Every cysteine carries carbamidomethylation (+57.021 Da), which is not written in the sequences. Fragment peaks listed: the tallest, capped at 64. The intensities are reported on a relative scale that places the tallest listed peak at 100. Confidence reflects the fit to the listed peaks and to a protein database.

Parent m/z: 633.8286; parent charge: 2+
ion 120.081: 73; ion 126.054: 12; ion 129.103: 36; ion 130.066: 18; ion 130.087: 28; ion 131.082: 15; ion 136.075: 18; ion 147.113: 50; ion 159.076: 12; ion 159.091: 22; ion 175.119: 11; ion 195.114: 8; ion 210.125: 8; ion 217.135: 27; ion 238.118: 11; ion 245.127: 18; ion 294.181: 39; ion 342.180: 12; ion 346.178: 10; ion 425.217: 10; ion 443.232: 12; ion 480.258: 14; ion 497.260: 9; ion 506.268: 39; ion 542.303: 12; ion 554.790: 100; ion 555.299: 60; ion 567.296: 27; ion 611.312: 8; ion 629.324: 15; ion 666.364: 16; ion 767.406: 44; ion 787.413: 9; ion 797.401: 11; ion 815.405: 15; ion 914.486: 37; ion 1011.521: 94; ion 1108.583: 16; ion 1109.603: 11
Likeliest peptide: GTPPFTVSWFK
Posterior probability: 99%
Modified residues: none; Monoisotopic mass: 1265.6445 Da; Bond coverage: 9 of 10; Measured neutral mass: 1265.643 Da; Order not shown by the fragments: G1-T2
Fragment annotation:
- F immonium, 120.08
- y1-H2O, 129.10
- y1-NH3, 130.09
- a2, 131.08
- y1, 147.11
- b2, 159.08
- W immonium, 159.09
- PP internal, 195.11
- PF-CO internal, 217.14
- b3-H2O, 238.12
- PF internal, 245.13
- y2, 294.18
- PPF internal, 342.18
- PFT internal, 346.18
- TPPF internal, 443.23
- y3, 480.26
- y8-H2O++, 497.26
- y8++, 506.27
- y9++, 554.79
- y4, 567.30
- y5, 666.36
- y6, 767.41
- b8, 787.41
- y7, 914.49
- y8, 1011.52
- y9, 1108.58

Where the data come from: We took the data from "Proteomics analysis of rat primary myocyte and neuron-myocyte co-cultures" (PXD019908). The sample derives from Rattus norvegicus. Sample conditions: material: neonatal cardiomyocyte and sympathetic neuron co-culture cells; treatment: co-culture with sympathetic stellate neurons. Peptides were generated by digestion with trypsin. Instrument = Q Exactive.